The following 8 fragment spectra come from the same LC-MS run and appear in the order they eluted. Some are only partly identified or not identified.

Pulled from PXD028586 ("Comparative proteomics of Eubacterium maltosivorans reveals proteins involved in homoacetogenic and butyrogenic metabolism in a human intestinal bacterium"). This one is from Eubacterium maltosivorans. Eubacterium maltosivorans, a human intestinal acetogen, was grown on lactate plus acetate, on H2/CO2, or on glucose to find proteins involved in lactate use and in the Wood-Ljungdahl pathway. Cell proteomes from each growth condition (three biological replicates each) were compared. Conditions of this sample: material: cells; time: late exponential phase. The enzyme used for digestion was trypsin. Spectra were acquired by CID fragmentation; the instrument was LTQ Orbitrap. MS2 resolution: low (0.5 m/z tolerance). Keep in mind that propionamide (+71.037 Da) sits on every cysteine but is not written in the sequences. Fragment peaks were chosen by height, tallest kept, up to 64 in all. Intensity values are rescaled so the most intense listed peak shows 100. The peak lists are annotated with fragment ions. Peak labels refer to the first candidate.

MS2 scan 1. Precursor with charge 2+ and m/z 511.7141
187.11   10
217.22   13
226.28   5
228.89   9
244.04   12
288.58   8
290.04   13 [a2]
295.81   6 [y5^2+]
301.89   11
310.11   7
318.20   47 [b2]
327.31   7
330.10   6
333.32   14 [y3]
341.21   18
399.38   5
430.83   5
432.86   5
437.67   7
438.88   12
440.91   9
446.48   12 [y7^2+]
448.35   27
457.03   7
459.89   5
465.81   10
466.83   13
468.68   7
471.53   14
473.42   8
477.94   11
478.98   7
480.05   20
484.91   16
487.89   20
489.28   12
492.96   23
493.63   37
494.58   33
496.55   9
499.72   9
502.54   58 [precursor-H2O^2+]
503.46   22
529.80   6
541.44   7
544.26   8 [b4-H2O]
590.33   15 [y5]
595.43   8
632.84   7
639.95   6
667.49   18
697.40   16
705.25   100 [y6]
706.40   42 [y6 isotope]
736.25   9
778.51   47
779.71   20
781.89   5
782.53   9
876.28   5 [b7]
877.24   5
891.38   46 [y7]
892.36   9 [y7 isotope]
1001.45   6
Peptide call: MWDEQGEK
Est. probability: 0.65
Other candidates: none in contention

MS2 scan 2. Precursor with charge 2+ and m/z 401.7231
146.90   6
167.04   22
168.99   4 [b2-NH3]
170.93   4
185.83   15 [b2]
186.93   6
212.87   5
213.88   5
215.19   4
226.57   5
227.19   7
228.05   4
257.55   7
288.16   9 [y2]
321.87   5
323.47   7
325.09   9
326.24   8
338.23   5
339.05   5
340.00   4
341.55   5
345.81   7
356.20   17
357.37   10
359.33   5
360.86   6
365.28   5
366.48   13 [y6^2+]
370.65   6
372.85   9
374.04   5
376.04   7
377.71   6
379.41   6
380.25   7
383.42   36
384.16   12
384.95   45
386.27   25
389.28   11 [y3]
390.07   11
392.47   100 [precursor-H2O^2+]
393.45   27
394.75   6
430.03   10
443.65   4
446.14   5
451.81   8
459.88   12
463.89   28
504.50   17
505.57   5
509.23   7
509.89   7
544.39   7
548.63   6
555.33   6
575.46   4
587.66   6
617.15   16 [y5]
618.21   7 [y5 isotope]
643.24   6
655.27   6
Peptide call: ANLDTLR
Est. probability: 0.75
Other candidates: none in contention

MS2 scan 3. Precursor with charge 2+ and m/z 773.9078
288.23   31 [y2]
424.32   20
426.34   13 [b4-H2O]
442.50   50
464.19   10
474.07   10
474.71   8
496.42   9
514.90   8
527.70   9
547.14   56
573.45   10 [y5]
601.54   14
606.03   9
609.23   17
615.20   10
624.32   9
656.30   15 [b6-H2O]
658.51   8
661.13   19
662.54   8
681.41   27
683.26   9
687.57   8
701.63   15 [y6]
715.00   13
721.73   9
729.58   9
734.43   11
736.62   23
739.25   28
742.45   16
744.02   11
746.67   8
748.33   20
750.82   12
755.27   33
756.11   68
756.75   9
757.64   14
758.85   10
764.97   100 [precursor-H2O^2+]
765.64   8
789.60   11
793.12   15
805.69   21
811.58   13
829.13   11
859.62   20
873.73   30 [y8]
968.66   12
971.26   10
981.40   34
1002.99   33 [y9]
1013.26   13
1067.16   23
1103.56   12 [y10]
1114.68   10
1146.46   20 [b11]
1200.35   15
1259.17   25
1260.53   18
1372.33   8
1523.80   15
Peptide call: TVNETETAQTAIIR
Est. probability: 0.90
Other candidates: none in contention
Calculated monoisotopic mass: 1545.7999 Da
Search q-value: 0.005

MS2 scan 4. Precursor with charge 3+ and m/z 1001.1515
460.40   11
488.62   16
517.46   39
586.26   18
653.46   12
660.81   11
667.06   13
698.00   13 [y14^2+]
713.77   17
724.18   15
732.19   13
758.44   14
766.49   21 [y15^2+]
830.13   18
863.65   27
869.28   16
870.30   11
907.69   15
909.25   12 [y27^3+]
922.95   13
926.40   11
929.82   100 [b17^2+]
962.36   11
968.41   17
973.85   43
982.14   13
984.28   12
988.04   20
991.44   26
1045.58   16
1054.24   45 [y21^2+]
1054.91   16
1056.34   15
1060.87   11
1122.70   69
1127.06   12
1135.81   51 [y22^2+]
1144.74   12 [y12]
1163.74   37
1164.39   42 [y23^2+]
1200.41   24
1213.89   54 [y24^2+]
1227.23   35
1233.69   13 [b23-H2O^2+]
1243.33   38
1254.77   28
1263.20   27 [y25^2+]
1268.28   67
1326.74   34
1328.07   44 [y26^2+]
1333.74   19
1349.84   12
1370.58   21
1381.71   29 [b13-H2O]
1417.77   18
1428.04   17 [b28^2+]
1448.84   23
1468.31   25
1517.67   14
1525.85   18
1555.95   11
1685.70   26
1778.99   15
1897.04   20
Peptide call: IYAEVVGYGASCDAHHITAPLEDGSGAVK
Est. probability: 0.90
Other candidates: none in contention
Calculated monoisotopic mass: 3000.4287 Da
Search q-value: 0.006

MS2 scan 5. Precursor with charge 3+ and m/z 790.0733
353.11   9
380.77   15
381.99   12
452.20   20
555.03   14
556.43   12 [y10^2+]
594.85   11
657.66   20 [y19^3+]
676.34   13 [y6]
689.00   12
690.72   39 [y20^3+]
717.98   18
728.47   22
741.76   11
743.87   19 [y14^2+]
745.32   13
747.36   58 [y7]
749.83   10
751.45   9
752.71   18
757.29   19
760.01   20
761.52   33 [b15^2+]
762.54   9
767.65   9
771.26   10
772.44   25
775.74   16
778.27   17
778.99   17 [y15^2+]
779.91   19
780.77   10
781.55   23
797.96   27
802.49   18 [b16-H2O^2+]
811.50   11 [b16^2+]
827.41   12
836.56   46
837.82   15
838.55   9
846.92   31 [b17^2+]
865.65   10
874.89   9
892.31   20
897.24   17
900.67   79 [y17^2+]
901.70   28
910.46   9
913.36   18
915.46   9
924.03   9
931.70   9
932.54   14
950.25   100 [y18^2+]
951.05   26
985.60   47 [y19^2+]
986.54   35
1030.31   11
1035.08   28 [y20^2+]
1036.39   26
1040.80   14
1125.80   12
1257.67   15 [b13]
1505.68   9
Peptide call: EGIVAVENAMGADKHVAYAAVPR
Est. probability: 0.90
Other candidates: none in contention
Calculated monoisotopic mass: 2367.2005 Da
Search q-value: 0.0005

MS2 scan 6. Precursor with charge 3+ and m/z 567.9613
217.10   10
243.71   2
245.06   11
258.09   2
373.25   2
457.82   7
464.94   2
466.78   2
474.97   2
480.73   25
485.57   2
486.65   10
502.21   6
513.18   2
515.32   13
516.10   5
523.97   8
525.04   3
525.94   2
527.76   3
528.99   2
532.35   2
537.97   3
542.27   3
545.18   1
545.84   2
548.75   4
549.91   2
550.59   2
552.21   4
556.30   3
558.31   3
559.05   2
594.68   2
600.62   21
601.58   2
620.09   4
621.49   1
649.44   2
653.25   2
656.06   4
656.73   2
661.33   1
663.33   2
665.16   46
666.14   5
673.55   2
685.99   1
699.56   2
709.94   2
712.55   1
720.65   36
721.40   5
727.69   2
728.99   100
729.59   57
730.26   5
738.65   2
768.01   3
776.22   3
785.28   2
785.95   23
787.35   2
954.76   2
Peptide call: unknown

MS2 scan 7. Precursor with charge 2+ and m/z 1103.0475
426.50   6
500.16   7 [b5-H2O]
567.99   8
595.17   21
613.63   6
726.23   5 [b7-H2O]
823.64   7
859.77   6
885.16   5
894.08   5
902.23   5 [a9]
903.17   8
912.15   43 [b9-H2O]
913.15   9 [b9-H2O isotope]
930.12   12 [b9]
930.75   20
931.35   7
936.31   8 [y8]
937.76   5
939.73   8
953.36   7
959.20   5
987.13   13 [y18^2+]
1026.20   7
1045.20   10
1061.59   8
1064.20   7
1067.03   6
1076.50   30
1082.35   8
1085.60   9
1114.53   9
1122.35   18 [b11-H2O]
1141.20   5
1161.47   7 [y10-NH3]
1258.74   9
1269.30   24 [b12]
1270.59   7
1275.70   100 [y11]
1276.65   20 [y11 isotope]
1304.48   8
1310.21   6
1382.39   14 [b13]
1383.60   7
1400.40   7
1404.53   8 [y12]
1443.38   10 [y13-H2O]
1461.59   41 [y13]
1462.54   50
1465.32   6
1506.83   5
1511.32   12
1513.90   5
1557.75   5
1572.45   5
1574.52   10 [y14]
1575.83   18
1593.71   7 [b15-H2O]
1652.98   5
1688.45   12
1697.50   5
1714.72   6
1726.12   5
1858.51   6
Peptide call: MTVGEIIGEPLEIQTDMNSK
Est. probability: 0.90
Other candidates: none in contention
Calculated monoisotopic mass: 2204.0705 Da
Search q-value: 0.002

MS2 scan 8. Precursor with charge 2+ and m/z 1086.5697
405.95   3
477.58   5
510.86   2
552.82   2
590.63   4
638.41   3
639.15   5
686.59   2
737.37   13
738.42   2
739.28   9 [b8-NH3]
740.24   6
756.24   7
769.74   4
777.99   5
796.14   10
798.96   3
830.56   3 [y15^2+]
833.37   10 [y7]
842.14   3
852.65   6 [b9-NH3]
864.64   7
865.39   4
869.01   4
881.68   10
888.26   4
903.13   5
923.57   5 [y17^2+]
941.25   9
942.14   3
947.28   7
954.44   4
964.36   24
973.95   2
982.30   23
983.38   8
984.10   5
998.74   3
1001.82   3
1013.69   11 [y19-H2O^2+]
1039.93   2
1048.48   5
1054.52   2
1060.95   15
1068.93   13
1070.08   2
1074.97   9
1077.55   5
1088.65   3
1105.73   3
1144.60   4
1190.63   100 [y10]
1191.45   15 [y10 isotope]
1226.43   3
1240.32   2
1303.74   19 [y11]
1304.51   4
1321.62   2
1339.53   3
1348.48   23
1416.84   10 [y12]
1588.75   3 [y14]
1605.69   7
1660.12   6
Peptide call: QVVSVATALIPFLENDDANR
Est. probability: 0.90
Other candidates: none in contention
Calculated monoisotopic mass: 2171.1222 Da
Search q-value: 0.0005